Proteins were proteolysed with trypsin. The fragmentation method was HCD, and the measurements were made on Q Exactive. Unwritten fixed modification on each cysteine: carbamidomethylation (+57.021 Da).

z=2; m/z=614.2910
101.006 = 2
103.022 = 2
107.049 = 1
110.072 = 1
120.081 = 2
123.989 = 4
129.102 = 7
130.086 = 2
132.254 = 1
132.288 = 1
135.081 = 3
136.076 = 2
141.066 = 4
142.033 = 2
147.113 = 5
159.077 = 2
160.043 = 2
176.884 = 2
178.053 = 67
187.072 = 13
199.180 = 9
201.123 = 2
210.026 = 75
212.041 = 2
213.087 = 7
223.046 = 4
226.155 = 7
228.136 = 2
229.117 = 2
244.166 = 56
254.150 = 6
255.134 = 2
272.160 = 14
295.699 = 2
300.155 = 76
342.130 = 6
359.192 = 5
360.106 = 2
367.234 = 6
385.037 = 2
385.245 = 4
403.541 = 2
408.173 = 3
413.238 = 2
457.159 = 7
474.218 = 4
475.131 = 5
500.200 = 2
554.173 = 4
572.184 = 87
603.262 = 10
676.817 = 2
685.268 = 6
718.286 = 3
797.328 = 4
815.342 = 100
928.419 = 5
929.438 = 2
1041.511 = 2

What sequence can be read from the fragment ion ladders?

Precursor m/z 614.2910 at 2+ works out to 1226.567 Da neutral mass.

y series, read from the C-terminus, starting from water plus a proton (19.018):
y1 147.113: +128.095 = K
y2 244.166: +97.053 = P
y3 359.192: +115.026 = D
y4 474.218: +115.026 = D
y5 603.262: +129.044 = E
y6 718.286: +115.024 = D
y7 815.342: +97.056 = P
y8 928.419: +113.077 = L/I
y9 1041.511: +113.092 = L/I
MH+ minus the last y ion: 186.06 = a gap consistent with W, or A + D, or E + G

b-ion ladder, read starting at the N-terminus, from a single proton (1.007):
b? 187.072: +186.065 = a gap consistent with W, or A + D, or E + G
b? 300.155: +113.083 = L/I
b? 413.238: +113.083 = L/I

So far the sequence reads [186.065]LLPDEDDPK, with masses in place of the unread parts. Leu and Ile weigh the same, so both are written L.

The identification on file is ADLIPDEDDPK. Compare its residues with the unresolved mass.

Gap 186.065 -> AD (186.064)
Peptide mass: 1226.567 Da (calculated).

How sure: 99%
Assigned peaks: 147.11 y1, 244.17 y2, 359.19 y3, 474.22 y4, 603.26 y5, 718.29 y6, 815.34 y7, 408.17 y7++, 928.42 y8, 1041.51 y9, 187.07 b2, 300.16 b3, 413.24 b4, 129.10 y1-H2O, 130.09 y1-NH3, 226.16 y2-H2O, 797.33 y7-H2O, 159.08 a2, 272.16 a3, 385.25 a4, 201.12 int. DL-CO, 213.09 int. PD, 229.12 int. DL, 342.13 int. PDE, 360.11 int. DED, 457.16 int. PDED, 475.13 int. DEDD, 572.18 int. PDEDD